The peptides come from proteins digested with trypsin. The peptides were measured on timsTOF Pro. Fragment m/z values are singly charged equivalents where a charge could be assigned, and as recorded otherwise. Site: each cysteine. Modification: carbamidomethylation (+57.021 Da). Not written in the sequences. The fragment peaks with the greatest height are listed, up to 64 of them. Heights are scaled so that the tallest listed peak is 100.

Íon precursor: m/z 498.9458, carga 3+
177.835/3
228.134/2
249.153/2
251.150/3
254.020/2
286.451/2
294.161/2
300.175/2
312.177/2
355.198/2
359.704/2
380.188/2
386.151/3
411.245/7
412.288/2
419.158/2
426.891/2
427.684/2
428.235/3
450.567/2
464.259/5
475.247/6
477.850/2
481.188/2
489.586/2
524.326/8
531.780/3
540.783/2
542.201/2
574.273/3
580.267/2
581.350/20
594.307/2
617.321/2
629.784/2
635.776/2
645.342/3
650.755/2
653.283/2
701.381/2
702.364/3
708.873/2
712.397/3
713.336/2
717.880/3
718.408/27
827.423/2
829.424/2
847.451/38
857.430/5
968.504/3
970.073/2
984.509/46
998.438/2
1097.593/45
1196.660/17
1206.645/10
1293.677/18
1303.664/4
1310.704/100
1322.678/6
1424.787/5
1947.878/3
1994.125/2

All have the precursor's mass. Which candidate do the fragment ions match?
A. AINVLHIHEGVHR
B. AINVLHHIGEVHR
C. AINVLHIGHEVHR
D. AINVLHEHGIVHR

Final answer: D, AINVLHEHGIVHR. Matched fragment ions of the b and y series: 8 for A, 8 for B, 8 for C and 12 for D.

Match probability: 0.99
Peak annotations: 312.177 -> y2, 411.245 -> y3, 524.326 -> y4, 581.350 -> y5, 718.408 -> y6, 359.704 -> y6(2+), 847.451 -> y7, 984.509 -> y8, 1097.593 -> y9, 1196.660 -> y10, 1310.704 -> y11, 712.397 -> y12(2+), 701.381 -> y6-17, 540.783 -> y9-17(2+), 1293.677 -> y11-17, 228.134 -> int. IN, 251.150 -> int. LH, 464.259 -> int. NVLH